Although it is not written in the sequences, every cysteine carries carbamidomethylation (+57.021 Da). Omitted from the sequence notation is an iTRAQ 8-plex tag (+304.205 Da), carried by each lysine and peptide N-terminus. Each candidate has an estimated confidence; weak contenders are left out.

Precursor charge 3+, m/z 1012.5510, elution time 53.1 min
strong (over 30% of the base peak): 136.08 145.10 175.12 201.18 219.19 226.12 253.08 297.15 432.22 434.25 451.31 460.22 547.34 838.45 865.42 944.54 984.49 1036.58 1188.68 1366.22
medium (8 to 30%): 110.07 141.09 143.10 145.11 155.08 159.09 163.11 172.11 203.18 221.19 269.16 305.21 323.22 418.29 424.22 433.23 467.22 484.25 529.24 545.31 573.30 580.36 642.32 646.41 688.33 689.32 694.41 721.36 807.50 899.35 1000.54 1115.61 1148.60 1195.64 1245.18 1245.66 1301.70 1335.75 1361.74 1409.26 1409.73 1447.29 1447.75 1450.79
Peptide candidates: {"ELVCGGLDVIASRPLDVVPASVPPDR": "probable"}
PTMs: only the fixed ones; Formula: C126[13C]7H223N36[15N]O41S; Calculated monoisotopic mass: 3034.6428 Da; Precursor error: -3.8 ppm; Explained intensity: 31%; Bond coverage: 10 of 25; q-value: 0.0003; Observed mass: 3034.631 Da; Order not fixed by the main ion series: G5-D8, V9-R13, P14-D16, P19-V22, P23-D25
Identified fragments:
  175.12 y1
  434.25 b1
  467.22 y4-NH3
  484.25 y4
  547.34 b2
  646.41 b3
  838.45 y8
  944.54 y18++
  1000.54 b16++
  1036.58 y10
  1115.61 y22++
  1148.60 b8
  1195.64 y23++
  1245.18 y24++
  1301.70 y25++
  1361.74 y13

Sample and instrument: The sample analysed here came from Penaeus vannamei. The sample: material: hepatopancreas; treatment: white spot syndrome virus infection; time: 12 h post infection. Protease used: trypsin. Analysis was carried out on Q Exactive HF.